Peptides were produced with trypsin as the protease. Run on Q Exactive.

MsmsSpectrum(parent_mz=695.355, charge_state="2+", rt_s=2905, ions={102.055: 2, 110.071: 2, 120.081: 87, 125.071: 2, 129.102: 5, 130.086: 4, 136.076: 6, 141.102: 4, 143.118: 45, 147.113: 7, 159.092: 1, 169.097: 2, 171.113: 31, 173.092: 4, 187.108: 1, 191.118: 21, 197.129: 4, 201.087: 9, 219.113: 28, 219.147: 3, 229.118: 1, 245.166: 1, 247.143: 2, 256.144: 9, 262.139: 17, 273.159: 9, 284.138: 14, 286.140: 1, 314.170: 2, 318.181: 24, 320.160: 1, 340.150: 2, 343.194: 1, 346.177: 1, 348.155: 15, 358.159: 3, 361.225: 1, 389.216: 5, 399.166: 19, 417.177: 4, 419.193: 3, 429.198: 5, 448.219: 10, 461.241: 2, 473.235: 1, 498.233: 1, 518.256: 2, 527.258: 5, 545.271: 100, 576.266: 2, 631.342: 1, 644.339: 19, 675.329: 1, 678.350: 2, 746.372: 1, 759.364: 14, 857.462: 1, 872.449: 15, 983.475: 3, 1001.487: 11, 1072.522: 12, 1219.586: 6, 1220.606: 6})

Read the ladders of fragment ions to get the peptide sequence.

The precursor has m/z 695.355 and charge 2+, which gives a neutral mass of 1388.695 Da.

Starting from water plus a proton (19.018), the y series reads from the C-terminus:
y1 147.113: +128.095 = K
y2 262.139: +115.026 = D
y3 448.219: +186.080 = W
y4 545.271: +97.052 = P
y5 644.339: +99.068 = V
y6 759.364: +115.025 = D
y7 872.449: +113.085 = L/I
y8 1001.487: +129.038 = E
y9 1072.522: +71.035 = A
y10 1219.586: +147.064 = F
Beyond the last y ion, up to the whole peptide (MH+): 170.12 = a gap that could be A + V, or G + L/I

b-ion ladder, read starting at the N-terminus, from a single proton (1.007):
b2 171.113: +170.106 = a gap that could be A + V, or G + L/I
b3 318.181: +147.068 = F
b4 389.216: +71.035 = A
b5 518.256: +129.040 = E
b6 631.342: +113.086 = L/I
b7 746.372: +115.030 = D

Together the steps give [170.106 Da]FAELDVPWDK, with each open stretch written as its mass. Mass does not tell L from I, so L stands for either.

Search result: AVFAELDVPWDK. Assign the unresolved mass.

AV weighs 170.106, for the gap of 170.106.
The peptide's calculated mass is 1388.698 Da.

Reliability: 99%
Peaks accounted for:
m/z 102.055: imm. E
m/z 120.081: imm. F
m/z 129.102: y1-H2O+
m/z 130.086: y1-NH3+
m/z 143.118: a2+
m/z 147.113: y1+
m/z 159.092: imm. W
m/z 171.113: b2+
m/z 173.092: int. AE-CO
m/z 191.118: int. FA-CO
m/z 197.129: int. VP
m/z 201.087: int. AE
m/z 219.113: int. FA
m/z 219.147: int. VF-CO
m/z 229.118: int. LD
m/z 247.143: int. VF
m/z 256.144: int. PW-CO
m/z 262.139: y2+
m/z 284.138: int. PW
m/z 314.170: int. AEL
m/z 318.181: b3+
m/z 340.150: int. ELD-H2O
m/z 348.155: int. FAE
m/z 358.159: int. ELD
m/z 361.225: a4+
m/z 389.216: b4+
m/z 399.166: int. PWD
m/z 429.198: int. AELD
m/z 448.219: y3+
m/z 461.241: int. FAEL
m/z 498.233: int. DVPW
m/z 518.256: b5+
m/z 527.258: y4-H2O+
m/z 545.271: y4+
m/z 631.342: b6+
m/z 644.339: y5+
m/z 746.372: b7+
m/z 759.364: y6+
m/z 872.449: y7+
m/z 983.475: y8-H2O+
m/z 1001.487: y8+
m/z 1072.522: y9+
m/z 1219.586: y10+